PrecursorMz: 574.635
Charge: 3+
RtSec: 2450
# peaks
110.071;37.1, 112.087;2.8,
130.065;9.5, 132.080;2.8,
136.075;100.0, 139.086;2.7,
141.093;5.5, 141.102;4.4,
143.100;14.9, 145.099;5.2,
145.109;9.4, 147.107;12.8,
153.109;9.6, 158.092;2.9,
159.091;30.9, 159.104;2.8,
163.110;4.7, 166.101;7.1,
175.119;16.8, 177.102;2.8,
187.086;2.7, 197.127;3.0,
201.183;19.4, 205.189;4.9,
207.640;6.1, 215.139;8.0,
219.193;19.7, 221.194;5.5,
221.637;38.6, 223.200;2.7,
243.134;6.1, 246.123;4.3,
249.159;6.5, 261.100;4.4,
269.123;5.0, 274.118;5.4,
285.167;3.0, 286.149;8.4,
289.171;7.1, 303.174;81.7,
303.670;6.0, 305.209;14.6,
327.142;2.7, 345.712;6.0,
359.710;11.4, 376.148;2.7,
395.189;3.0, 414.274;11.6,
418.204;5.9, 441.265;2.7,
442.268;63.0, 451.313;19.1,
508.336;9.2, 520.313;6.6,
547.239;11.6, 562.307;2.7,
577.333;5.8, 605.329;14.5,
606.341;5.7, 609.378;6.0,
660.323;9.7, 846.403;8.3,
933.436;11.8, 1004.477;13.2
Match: [+304.2054]-HYLASWIEDQR 99%
Modified residues: an iTRAQ 8-plex tag on the N-terminus
Molecular formula: C71[13C]7H116N21[15N]O22
Theoretical neutral mass: 1720.8840 Da
Matched intensity: 68%
Bond coverage: 10 of 10
Neutral mass: 1720.883 Da
Annotation: 136.075 = imm. Y, 303.174 = y2, 442.268 = b1, 221.637 = b1^2+, 110.071 = imm. H, 159.091 = imm. W, 175.119 = y1, 305.209 = tag ion, 605.329 = b2, 1004.477 = y8, 933.436 = y7, 414.274 = a1, 547.239 = y4, 359.710 = b3^2+, 660.323 = y5, 286.149 = y2-NH3, 846.403 = y6, 215.139 = int. IE-CO, 243.134 = int. IE, 418.204 = y3, 577.333 = a2, 274.118 = int. SW, 246.123 = int. SW-CO, 285.167 = y2-H2O, 158.092 = y1-NH3, 112.087 = imm. R-NH3

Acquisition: Peptides were generated by digestion with trypsin. The instrument in this experiment was Q Exactive.